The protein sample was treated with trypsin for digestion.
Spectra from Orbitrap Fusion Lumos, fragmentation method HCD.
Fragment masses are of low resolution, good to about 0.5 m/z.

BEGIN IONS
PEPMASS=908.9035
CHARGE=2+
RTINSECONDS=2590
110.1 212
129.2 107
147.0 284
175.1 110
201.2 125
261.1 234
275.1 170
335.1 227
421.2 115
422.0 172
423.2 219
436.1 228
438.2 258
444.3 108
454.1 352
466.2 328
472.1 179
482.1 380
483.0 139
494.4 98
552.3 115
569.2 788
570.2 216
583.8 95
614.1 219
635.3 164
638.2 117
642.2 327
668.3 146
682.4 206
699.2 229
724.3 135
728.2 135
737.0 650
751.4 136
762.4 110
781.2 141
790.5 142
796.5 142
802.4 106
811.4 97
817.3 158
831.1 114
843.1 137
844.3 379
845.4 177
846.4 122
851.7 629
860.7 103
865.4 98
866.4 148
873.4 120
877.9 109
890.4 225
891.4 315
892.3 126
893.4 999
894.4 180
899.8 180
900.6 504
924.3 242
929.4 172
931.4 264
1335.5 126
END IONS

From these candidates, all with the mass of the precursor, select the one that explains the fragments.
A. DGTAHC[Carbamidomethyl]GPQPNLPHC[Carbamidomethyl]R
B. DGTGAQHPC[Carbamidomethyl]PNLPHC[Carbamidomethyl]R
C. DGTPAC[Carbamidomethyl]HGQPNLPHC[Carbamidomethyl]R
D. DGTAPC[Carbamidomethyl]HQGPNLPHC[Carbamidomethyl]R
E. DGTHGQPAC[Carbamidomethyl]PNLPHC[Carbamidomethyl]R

A, DGTAHC[Carbamidomethyl]GPQPNLPHC[Carbamidomethyl]R. Compare the matched b and y ions: 15 for A, 9 for B, 9 for C, 10 for D and 9 for E.

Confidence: 99%
Identified fragments:
m/z 175.1: y1
m/z 335.1: y2
m/z 472.1: y3
m/z 569.2: y4
m/z 682.4: y5
m/z 893.4: y7
m/z 1335.5: y11
m/z 668.3: y11^2
m/z 737.0: y12^2
m/z 851.7: y15^2
m/z 482.1: b5
m/z 642.2: b6
m/z 699.2: b7
m/z 924.3: b9
m/z 552.3: y4-NH3
m/z 614.1: a6
m/z 454.1: y3-H2O or a5
m/z 899.8: prec-H2O^2
m/z 110.1: imm. H
m/z 483.0: b5 isotope
m/z 570.2: y4 isotope
m/z 894.4: y7 isotope